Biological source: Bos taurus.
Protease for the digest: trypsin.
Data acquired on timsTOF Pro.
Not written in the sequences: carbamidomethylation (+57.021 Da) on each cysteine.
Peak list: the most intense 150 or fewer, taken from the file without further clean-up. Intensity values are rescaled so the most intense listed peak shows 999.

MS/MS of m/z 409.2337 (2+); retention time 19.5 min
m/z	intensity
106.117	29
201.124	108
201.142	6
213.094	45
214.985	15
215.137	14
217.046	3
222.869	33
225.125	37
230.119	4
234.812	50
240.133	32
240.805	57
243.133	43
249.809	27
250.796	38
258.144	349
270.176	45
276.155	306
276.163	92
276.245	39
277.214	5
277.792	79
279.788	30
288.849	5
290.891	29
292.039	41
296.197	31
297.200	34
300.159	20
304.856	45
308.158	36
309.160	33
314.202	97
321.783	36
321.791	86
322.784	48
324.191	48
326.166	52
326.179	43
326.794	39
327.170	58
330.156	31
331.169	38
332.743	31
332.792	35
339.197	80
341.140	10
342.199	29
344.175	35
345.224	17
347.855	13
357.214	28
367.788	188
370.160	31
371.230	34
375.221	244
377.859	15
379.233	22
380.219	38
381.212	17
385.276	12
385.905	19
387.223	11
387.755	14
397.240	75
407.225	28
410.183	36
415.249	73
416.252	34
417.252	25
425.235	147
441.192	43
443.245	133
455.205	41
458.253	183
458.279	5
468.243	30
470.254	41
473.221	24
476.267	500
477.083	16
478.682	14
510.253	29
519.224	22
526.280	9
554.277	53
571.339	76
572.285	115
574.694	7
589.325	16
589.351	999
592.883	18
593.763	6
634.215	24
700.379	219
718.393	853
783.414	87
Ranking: {"VELTVEK": "80%", "VEITVEK": "15%"}
Mass alone cannot separate the I and L versions.
Peak identities (first sequence):
ion	m/z
y5	589.351
y6	718.393
y4	476.267
y2-H2O	258.144
y2	276.155
y3	375.221
y6-H2O	700.379
y4-H2O	458.253
b4-H2O	425.235
b4	443.245
a2	201.124
a3	314.202
y5-H2O	571.339
a4	415.249
b3-H2O	324.191
internal EL	243.133
a4 isotope	416.252
b3	342.199
y3-H2O	357.214
internal LT	215.137